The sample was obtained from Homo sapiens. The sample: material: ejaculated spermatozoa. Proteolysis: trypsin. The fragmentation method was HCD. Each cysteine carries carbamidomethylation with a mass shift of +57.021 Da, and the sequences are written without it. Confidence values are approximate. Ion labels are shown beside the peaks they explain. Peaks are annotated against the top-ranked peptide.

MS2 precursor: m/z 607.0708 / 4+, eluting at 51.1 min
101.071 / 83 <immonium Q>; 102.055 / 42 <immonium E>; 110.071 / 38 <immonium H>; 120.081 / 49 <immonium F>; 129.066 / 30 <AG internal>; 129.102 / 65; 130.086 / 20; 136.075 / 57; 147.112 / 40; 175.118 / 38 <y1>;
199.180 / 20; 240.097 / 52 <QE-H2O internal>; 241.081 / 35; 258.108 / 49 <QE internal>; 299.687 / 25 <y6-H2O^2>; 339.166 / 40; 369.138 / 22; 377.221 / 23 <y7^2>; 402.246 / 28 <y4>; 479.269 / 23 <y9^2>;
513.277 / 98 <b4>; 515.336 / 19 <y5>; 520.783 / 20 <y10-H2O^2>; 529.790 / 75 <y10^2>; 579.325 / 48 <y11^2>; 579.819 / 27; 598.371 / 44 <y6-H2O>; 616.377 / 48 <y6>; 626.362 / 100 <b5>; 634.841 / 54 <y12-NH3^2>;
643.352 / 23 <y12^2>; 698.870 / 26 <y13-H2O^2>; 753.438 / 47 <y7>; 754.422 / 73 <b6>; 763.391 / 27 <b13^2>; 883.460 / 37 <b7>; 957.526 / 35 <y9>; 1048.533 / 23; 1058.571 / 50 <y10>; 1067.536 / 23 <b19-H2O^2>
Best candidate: LRDQIQEQEQVTGFHTLAGVR (prob. 99%)
Formula: C104H169N33O34; Calculated mass: 2424.2510 Da; Backbone bonds with an ion: 14 of 20; From protein: Cilia- and flagella-associated protein 57 (CFAP57, Q96MR6)